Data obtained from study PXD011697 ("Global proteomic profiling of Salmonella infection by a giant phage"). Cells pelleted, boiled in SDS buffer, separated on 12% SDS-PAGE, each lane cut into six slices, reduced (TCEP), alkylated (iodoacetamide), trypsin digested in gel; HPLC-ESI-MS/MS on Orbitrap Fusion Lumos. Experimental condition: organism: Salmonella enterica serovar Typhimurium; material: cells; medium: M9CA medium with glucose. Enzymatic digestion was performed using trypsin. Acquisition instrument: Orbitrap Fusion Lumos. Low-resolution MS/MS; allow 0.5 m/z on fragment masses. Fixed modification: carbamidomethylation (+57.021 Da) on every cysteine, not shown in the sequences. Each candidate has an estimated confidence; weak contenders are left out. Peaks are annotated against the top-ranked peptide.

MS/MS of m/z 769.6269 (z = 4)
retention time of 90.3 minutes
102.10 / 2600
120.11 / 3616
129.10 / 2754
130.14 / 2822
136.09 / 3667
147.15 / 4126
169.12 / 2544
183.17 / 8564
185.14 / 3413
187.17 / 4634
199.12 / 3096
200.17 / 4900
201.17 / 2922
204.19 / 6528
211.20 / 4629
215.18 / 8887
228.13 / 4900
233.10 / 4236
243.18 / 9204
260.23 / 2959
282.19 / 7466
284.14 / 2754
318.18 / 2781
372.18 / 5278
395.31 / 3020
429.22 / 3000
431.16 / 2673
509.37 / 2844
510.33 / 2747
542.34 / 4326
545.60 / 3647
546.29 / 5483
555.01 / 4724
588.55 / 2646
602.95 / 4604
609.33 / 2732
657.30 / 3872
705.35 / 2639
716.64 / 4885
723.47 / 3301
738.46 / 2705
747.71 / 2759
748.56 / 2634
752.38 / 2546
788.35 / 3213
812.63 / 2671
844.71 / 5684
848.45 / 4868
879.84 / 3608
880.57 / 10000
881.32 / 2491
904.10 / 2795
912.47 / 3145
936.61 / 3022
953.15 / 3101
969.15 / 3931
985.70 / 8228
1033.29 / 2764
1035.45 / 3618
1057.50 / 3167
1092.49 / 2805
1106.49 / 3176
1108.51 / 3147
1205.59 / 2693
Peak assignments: y1 147.15 | y6 738.46 | y10 2+ 609.33 | y14 2+ 844.71 | y15 2+ 879.84 | y16 2+ 936.61 | y17 3+ 657.30 | b4 429.22 | b5 542.34 | b6 705.35 | b10 1035.45 | b11 1106.49 | y1-H2O 129.10 | y1-NH3 130.14 | y2-H2O 200.17 | imm. F 120.11 | imm. Y 136.09
Best match: FPAIIYGGSEAPIAIELDHDQVMNM(+15.99)QAK isolated at M+1 - very low; alternatively FPAIIYGGSEAPIAIELDHDQ(+0.98)VM(+15.99)NMQAK - very low; alternatively FPAIIYGGSEAPIAIELDHDQ(+0.98)VMNM(+15.99)QAK - very low; alternatively FPAIIYGGSEAPIAIELDHDQVMN(+0.98)M(+15.99)QAK - very low
Measured neutral mass: 3074.478 Da (M+1 peak)